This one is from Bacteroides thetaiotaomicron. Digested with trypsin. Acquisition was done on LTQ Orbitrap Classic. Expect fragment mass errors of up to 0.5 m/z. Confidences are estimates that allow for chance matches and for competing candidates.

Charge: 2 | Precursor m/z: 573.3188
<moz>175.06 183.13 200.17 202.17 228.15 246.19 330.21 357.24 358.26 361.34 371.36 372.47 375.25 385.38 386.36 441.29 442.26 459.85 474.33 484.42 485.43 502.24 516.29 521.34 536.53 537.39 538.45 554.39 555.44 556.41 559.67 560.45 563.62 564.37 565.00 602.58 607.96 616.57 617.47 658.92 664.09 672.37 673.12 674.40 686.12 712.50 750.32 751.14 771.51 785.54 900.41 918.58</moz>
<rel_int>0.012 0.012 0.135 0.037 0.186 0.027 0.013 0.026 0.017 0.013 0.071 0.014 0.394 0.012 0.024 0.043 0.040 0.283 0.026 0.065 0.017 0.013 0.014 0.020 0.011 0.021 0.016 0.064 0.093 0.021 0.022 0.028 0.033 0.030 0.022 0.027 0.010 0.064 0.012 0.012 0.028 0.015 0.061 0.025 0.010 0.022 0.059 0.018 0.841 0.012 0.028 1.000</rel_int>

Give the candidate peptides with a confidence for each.
  NIFPSLIDAR 99%

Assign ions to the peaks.
918.58	y8
771.51	y7
375.25	b3
459.85	y8^2
228.15	b2
200.17	a2
246.19	y2
474.33	y4
357.24	b3-18
674.40	y6
386.36	y7^2
672.37	b6
785.54	b7

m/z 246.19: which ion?
The ion y2 gives the peak at m/z 246.19; it corresponds to the last 2 residues (AR), charge 1+.

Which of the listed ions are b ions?
b2, b3, b6 and b7.

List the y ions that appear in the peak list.
y2, y4, y6, y7 and y8.

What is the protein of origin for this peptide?
L-asparaginase 2 (DW780_19540, A0A414HGV2), residues 279 to 288 (shared; other genes: 1).